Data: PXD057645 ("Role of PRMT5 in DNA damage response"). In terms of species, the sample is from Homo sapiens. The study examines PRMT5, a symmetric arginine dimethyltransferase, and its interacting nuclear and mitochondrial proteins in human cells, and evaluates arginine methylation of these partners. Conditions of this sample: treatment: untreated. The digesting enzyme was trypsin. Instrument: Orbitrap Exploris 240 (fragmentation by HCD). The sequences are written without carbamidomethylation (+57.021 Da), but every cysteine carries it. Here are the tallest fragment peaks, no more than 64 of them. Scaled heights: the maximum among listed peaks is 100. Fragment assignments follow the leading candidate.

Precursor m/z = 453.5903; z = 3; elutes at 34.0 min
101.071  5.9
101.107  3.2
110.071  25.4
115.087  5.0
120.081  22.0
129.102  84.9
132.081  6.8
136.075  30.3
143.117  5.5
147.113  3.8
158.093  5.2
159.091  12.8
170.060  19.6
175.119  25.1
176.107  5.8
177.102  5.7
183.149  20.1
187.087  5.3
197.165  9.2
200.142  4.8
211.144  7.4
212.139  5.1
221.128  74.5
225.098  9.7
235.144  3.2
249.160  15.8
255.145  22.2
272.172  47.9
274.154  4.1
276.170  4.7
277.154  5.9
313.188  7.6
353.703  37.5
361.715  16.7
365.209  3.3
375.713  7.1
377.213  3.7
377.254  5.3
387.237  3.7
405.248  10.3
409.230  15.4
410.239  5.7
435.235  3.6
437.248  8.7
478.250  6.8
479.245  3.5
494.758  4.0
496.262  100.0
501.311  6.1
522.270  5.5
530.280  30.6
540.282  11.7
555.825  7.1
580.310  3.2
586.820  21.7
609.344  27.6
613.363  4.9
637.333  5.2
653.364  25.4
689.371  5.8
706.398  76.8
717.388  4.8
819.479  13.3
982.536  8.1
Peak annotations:
y1 +R 175.119
y2 +P 272.172
y3 +H 409.230
y4 +S 496.262
y5 +I 609.344
y6 +P 706.398
y6++ 353.703
y7 +L 819.479
y7++ 410.239
y8 +Y 982.536
y9++ +K 555.825
b3 +TFK 377.213
b4 +Y 540.282
b5 +L 653.364
b6++ +P 375.713
y1-NH3 158.093
y2-NH3 255.145
y4-H2O 478.250
y6-NH3 689.371
b4-H2O 522.270
a2 221.128
internal-LP-CO 183.149
internal-LP 211.144
internal-SH 225.098
internal-YL-CO 249.160
internal-FK 276.170
internal-YL 277.154
internal-KYL 405.248
internal-PISH 435.235
immonium K 101.107
immonium H 110.071
immonium F 120.081
immonium Y 136.075
Interpretation: TFKYLPISHPR
P(correct): 99%
Alternatives: none
PTMs: none | Chemical formula: C65H99N17O15 | Monoisotopic mass: 1357.7507 Da | Precursor mass error: -1.2 ppm | Backbone bonds with an ion: 9 of 10 | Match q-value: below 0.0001